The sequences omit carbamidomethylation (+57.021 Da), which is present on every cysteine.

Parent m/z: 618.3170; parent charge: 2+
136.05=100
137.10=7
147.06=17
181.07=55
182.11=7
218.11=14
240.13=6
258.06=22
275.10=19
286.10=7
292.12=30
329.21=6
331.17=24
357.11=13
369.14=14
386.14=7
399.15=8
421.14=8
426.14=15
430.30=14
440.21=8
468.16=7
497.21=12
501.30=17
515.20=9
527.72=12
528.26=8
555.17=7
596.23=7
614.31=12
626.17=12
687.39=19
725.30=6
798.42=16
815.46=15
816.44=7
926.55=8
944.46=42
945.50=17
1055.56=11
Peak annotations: 147.06: y1, 218.11: y2, 275.10: b2-NH3, 292.12: b2, 331.17: y3, 399.15: y8-H2O 2+, 421.14: b3, 430.30: y4, 501.30: y5, 527.72: y10-H2O 2+, 687.39: y7, 798.42: y8-NH3, 815.46: y8, 816.44: y8 isotope, 926.55: y9-H2O, 944.46: y9, 945.50: y9 isotope, 1055.56: y10-NH3
Leading candidate: YQEQADAVIAK, very high, 99%
Mods: none | Precursor error: +0.1 ppm | Explained intensity: 46% | Backbone bonds with an ion: 8 of 10 | Source protein: Nitrogenase protein alpha chain (nifD, O84929) | Organism: Trichodesmium erythraeum | Precursor neutral mass: 1234.619 Da

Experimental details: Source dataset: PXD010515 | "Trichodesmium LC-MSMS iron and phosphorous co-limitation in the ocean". The specimen is from Trichodesmium erythraeum IMS101. Sample conditions: strain: IMS101. Proteins were subjected to digestion with trypsin. Data acquired on Orbitrap Fusion. Fragment masses are of low resolution, good to about 0.5 m/z.